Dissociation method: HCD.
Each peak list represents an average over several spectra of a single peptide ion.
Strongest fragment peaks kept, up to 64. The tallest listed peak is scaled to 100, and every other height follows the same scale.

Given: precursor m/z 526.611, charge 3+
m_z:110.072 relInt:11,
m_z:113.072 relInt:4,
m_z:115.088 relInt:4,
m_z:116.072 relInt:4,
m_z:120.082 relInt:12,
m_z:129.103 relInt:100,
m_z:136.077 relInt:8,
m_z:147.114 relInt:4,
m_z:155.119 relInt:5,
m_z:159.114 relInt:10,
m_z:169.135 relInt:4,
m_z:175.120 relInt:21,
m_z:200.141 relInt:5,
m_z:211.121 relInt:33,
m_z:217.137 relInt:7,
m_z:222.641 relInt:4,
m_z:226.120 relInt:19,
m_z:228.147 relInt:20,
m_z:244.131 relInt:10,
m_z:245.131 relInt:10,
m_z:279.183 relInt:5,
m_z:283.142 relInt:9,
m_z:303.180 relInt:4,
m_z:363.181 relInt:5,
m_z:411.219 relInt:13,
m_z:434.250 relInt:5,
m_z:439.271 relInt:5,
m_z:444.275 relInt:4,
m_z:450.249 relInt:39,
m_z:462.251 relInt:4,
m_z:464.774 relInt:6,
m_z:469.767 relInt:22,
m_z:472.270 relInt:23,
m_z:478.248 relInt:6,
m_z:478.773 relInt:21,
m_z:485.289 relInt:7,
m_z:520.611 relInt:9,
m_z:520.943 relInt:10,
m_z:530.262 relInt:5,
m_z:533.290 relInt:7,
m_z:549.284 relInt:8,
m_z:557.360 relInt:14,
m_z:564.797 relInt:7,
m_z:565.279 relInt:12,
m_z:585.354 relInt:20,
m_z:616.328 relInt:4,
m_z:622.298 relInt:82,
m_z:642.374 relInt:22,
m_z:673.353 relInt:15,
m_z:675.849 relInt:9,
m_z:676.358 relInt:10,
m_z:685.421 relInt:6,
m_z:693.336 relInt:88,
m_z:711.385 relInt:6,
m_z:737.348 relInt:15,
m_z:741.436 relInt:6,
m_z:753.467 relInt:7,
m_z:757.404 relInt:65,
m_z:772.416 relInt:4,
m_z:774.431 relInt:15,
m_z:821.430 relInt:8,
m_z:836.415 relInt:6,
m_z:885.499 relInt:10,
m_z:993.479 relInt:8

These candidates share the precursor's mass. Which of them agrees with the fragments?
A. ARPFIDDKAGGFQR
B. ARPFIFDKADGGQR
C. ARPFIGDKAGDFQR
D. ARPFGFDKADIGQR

Choice C (ARPFIGDKAGDFQR). Ion types: b and y; matched: 9 for A, 7 for B, 19 for C and 6 for D.

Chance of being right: 0.99
Annotated peaks:
m/z 120.082: imm. F
m/z 175.120: y1
m/z 200.141: KA internal
m/z 211.121: b2-NH3
m/z 217.137: PF-CO internal
m/z 228.147: b2
m/z 244.131: DK internal
m/z 245.131: PF internal
m/z 283.142: y4++
m/z 303.180: y2
m/z 411.219: y7++
m/z 434.250: b8-H2O++
m/z 444.275: a4
m/z 450.249: y3
m/z 469.767: b9-H2O++
m/z 472.270: b4
m/z 478.773: b9++
m/z 520.611: p-H2O+++
m/z 520.943: p-NH3+++
m/z 530.262: PFIGD internal
m/z 557.360: a5
m/z 564.797: b11++
m/z 565.279: y4
m/z 585.354: b5
m/z 622.298: y5
m/z 642.374: b6
m/z 675.849: y12++
m/z 676.358: y12++ isotope
m/z 693.336: y6
m/z 757.404: b7
m/z 821.430: y7
m/z 885.499: b8
m/z 993.479: y9